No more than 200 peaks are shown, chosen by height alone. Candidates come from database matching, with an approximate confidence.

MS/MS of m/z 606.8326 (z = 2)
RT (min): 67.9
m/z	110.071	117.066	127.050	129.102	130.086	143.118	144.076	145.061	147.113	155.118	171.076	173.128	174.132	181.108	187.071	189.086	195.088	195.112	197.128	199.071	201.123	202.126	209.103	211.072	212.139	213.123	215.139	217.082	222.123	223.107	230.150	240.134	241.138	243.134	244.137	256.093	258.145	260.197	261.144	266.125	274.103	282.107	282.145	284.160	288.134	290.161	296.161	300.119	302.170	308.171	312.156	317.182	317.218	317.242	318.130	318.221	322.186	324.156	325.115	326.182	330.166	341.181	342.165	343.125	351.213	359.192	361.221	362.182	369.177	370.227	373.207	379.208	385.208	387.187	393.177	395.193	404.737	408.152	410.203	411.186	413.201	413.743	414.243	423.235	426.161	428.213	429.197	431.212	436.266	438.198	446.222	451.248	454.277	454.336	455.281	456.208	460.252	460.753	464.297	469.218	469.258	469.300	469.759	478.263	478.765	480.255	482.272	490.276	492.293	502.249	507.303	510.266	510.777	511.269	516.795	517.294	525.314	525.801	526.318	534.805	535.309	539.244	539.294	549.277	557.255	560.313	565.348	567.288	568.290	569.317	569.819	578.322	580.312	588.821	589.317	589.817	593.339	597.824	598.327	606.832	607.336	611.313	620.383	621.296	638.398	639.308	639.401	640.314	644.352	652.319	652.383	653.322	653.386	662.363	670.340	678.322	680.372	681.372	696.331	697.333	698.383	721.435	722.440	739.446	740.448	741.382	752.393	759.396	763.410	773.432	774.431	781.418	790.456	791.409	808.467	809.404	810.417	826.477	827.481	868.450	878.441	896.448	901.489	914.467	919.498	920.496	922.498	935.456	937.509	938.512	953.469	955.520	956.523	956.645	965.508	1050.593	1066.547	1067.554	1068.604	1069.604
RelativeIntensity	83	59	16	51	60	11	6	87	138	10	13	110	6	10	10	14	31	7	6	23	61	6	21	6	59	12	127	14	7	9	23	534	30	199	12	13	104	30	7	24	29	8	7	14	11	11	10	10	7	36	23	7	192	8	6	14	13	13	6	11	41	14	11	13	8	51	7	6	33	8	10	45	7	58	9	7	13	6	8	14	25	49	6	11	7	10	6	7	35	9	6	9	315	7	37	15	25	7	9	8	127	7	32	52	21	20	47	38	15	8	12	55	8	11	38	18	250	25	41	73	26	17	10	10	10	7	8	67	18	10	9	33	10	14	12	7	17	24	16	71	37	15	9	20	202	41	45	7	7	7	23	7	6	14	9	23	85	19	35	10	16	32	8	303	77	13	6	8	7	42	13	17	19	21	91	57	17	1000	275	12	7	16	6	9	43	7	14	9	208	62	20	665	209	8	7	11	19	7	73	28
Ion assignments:
y1 147.113
y2 260.197
y3 317.218
y4 454.277
y5 525.314
y6 638.398
y7 739.446
y7^2+ 370.227
y8 826.477
y8^2+ 413.743
y9 955.520
y9^2+ 478.263
y10 1068.604
y10^2+ 534.805
y11^2+ 578.322
b2 145.061
b3 258.145
b4 387.187
b9 896.448
b10 953.469
b11 1066.547
y1-H2O 129.102
y1-NH3 130.086
y4-H2O 436.266
y7-H2O 721.435
y7-H2O^2+ 361.221
y8-H2O 808.467
y8-H2O^2+ 404.737
y9-H2O 937.509
y9-H2O^2+ 469.258
y10-H2O 1050.593
y10-H2O^2+ 525.801
y11-H2O^2+ 569.317
b2-H2O 127.050
b3-H2O 240.134
b4-H2O 369.177
b5-H2O 456.208
b6-H2O 557.255
b7-H2O 670.340
b8-H2O 741.382
b9-H2O 878.441
b10-H2O 935.456
a2 117.066
a3 230.150
a4 359.192
a9 868.450
precursor-H2O^2+ 597.824
precursor^2+ 606.832
internal ST-H2O 171.076
internal SL-CO 173.128
internal AH-CO 181.108
internal ST 189.086
internal HG 195.088
internal TL-H2O 197.128
internal ES-H2O 199.071
internal SL 201.123
internal AH 209.103
internal TL 215.139
internal ES 217.082
internal LE 243.134
internal AHG 266.125
internal STL-H2O 284.160
internal EST-H2O 300.119
internal STL 302.170
internal HGL 308.171
internal SLE-H2O 312.156
internal EST 318.130
internal LAH 322.186
internal SLE 330.166
internal STLA 373.207
internal LAHG 379.208
internal TLAH 423.235
internal LEST 431.212
immonium H 110.071
internal SL-CO 13C 174.132
internal SL 13C 202.126
b3-H2O 13C 241.138
internal LE 13C 244.137
y3 13C 318.221
y8^2+ 13C 414.243
y4 13C 455.281
y9-H2O^2+ 13C 469.759
y9^2+ 13C 478.765
y5 13C 526.318
y10^2+ 13C 535.309
y11-H2O^2+ 13C 569.819
precursor-H2O^2+ 13C 598.327
precursor^2+ 13C 607.336
y6 13C 639.401
y7-H2O 13C 722.440
y7 13C 740.448
y8 13C 827.481
y9-H2O 13C 938.512
y9 13C 956.523
b11 13C 1067.554
y10 13C 1069.604
Hits:
  GSLESTLAHGLK (confident)
Elemental formula: C52H89N15O18
Monoisotopic mass: 1211.6510 Da
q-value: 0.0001
Organism: Bos taurus
Measured neutral mass: 1211.651 Da

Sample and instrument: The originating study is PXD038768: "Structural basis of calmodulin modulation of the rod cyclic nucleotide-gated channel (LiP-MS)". The sample is from Bos taurus. The sample: material: rod outer segment membranes. Protease: trypsin. Precursors were fragmented using HCD; instrument: Orbitrap Exploris 480.